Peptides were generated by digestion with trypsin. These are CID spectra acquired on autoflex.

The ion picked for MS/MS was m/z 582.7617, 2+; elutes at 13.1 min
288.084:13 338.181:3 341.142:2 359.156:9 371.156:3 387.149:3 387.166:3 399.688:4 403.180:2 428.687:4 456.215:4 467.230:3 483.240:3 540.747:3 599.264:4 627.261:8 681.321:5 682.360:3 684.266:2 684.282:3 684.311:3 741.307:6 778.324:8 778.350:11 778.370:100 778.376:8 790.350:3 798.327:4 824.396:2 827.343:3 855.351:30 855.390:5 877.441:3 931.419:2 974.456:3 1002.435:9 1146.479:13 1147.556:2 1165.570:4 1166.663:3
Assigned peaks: y(6) = 778.370; b(3) = 288.084; a(4) = 359.156; y(5) = 681.321; b(4) = 387.149; y(8)-H2O = 974.456; b(8) = 827.343; y(3) = 467.230; y(7) = 877.441; y(2) = 338.181
Sequence: GDDVPVDEYR
Conf.: 99%
Molecular formula: C49H73N13O20 | Explained intensity: 47% | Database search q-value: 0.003 | Measured neutral mass: 1163.509 Da | Order not shown by the fragments: G1-D3, V6-D7, Y9-R10